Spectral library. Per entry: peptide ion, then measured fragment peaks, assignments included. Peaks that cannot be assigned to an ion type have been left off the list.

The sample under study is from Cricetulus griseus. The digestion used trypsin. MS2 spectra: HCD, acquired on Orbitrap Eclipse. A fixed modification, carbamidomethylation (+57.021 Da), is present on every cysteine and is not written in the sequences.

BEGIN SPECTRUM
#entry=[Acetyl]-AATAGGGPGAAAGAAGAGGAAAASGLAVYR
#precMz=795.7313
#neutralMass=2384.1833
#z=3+
mass/charge|RelativeIntensity|Ion
339.1650|999|b4-H2O
268.1281|976|b3-H2O
765.4227|744|y7
836.4591|690|y8
1163.6104|687|y13
286.1389|650|b3
978.5344|575|y10
907.4948|570|y9
678.3928|527|y6
929.9828|492|y23++ 13C
1291.6578|483|y15
357.1771|419|b4
414.1964|381|b5
528.2384|348|b7
471.2184|333|b6
1106.5944|313|y12
338.1816|275|y2
1362.7189|256|y16
929.4819|245|y23++
185.0920|233|b2
1234.6488|189|y14
175.1187|178|y1
753.3558|174|b10
437.2514|172|y3
508.2861|146|y4
1049.5724|135|y11
957.9954|134|y24++
1015.0247|130|y26++
682.3187|129|b9
824.3839|129|b11
1561.8086|126|y19
END SPECTRUM
Match probability: 99%

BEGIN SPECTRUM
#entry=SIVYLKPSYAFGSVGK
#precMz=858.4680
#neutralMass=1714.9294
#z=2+
mass/charge|RelativeIntensity|Ion
1012.5051|999|y10
300.1909|429|b3
1140.6001|322|y11
201.1227|277|b2
463.2529|256|b4
173.1278|198|a2
1253.6849|169|y12
758.4088|131|y14++
1416.7480|129|y13
204.1337|127|y2
708.8794|89|y13++
570.8040|80|y11++
242.1858|77|int(LK)
263.1366|68|int(VY)
445.2408|65|b4-H2O
447.2542|64|y5
435.2591|63|a4
576.3422|63|b5
548.3464|62|a5
594.3276|55|y6
994.5070|50|y10-H2O
558.3290|49|b5-H2O
665.3684|47|y7
303.2042|44|y3
1122.6245|40|b10
235.1447|34|int(VY-CO)
376.2253|33|int(IVY)
915.4604|30|y9
1413.7555|29|b13
828.4282|29|y8
END SPECTRUM
Match probability: 99%

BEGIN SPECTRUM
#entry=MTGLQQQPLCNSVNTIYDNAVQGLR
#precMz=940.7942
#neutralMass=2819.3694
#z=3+
mass/charge|RelativeIntensity|Ion
1035.5172|999|y9
787.3733|353|b7
1363.6925|338|y12
872.4556|250|y8
1148.6031|195|y10
757.4299|191|y7
473.2809|144|y4
345.2236|129|y3
1249.6512|125|y11
1346.6760|101|y12-NH3
572.3509|101|y5
770.3473|98|b7-NH3
659.3208|97|b6
997.5084|91|b9
216.0976|90|int(NT)
531.2569|86|b5
769.3629|82|b7-H2O
1018.4883|79|y9-NH3
375.2036|75|a4
1008.9966|66|y18-NH3++
403.2000|66|b4
1157.5453|65|b10
290.1163|62|b3
257.1244|60|int(QQ)
1345.6827|60|y12-H2O
572.2463|58|int(PLCNS)
END SPECTRUM
Match probability: 99%